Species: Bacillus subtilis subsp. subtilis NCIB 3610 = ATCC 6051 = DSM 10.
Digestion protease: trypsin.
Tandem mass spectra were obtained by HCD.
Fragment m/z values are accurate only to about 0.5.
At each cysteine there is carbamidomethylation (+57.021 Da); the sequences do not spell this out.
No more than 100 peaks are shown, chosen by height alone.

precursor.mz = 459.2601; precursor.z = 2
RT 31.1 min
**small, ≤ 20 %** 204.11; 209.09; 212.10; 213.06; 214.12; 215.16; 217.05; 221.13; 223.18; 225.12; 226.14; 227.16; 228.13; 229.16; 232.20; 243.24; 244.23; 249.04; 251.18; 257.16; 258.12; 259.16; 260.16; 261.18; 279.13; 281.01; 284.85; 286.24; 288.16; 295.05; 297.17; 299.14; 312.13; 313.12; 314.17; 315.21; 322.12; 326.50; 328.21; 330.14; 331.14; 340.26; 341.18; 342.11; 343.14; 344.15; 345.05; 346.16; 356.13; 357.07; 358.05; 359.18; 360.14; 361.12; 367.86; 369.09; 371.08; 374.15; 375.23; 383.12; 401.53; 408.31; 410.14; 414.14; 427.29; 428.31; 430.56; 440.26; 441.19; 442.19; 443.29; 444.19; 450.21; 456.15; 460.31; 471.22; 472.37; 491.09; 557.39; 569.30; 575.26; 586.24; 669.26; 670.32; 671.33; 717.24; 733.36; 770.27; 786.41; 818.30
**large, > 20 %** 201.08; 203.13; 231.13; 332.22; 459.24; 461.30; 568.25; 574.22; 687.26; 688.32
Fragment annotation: 203.13 a2, 213.06 b2-H2O, 231.13 b2, 261.18 y2, 314.17 y3-H2O, 332.22 y3, 344.15 b3, 461.30 y4, 568.25 b5-H2O, 569.30 b5-H2O+i, 574.22 y5, 575.26 y5+i, 586.24 b5, 687.26 y6, 688.32 y6+i, 786.41 y7
Peptide call: MVILEANK - 99%
Modified residues: none
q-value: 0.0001
Taxon: Bacillus subtilis
Order not fixed by the main ion series: N7-K8